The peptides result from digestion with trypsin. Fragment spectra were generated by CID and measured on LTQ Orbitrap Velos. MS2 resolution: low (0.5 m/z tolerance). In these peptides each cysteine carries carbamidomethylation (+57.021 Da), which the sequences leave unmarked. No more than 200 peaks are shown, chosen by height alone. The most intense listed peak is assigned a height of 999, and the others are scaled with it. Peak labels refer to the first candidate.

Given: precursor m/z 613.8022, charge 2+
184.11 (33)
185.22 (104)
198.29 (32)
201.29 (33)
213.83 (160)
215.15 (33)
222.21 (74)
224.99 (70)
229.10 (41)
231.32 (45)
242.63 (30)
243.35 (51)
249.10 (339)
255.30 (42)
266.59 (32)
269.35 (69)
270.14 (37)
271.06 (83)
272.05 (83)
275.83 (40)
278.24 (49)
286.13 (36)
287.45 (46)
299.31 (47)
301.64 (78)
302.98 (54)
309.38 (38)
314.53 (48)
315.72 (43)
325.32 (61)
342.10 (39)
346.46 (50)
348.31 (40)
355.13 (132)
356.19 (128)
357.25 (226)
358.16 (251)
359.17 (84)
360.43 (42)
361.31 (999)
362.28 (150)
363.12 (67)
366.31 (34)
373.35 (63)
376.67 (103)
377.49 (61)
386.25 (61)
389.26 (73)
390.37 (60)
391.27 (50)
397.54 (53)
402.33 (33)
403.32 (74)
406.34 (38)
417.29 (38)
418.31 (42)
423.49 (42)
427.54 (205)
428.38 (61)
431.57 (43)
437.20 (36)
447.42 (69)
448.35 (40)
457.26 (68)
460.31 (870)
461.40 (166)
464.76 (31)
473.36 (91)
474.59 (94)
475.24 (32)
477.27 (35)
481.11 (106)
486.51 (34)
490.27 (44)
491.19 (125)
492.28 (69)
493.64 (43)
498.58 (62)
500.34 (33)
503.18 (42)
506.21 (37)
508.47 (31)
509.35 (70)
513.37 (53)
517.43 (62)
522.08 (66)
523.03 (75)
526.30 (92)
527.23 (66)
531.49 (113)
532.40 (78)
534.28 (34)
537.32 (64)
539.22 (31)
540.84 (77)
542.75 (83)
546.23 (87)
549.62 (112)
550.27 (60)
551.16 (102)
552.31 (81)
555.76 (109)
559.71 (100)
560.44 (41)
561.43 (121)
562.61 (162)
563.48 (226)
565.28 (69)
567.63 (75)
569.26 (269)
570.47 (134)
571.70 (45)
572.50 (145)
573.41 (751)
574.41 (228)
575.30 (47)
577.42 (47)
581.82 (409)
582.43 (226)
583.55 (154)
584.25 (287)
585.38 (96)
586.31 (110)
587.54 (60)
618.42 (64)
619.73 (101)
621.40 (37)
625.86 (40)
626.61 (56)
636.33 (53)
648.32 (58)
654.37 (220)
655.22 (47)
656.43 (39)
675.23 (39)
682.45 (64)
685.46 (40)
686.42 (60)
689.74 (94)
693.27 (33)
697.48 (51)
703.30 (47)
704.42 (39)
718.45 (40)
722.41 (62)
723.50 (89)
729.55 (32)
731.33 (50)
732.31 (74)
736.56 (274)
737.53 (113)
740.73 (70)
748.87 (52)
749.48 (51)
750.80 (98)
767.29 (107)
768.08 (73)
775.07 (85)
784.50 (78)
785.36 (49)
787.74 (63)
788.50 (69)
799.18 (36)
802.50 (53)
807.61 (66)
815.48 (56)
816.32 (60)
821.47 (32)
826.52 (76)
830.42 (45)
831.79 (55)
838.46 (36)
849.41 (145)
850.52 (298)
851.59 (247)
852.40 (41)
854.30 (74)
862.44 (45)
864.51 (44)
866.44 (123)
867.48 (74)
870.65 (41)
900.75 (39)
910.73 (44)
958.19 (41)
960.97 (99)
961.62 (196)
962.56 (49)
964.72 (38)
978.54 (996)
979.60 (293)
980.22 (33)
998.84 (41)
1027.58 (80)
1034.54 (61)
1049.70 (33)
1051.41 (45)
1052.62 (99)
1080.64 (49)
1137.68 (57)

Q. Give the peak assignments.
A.
b2+: 249.10
y2+: 361.31
y2+ iso1: 362.28
y3+: 460.31
y3+ iso1: 461.40
b4+: 491.19
y8++: 563.48
y4+: 573.41
y4+ iso1: 574.41
b5-H2O+: 636.33
b5+: 654.37
b5+ iso1: 655.22
y5+: 736.56
y5+ iso1: 737.53
b7-NH3+: 849.41
y6+: 850.52
b7+: 866.44
b7+ iso1: 867.48
y7+: 978.54
y7+ iso1: 979.60
b8-H2O+: 1034.54
b8+: 1052.62

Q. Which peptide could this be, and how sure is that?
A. TM[Oxidation]QNYLVWR, 99%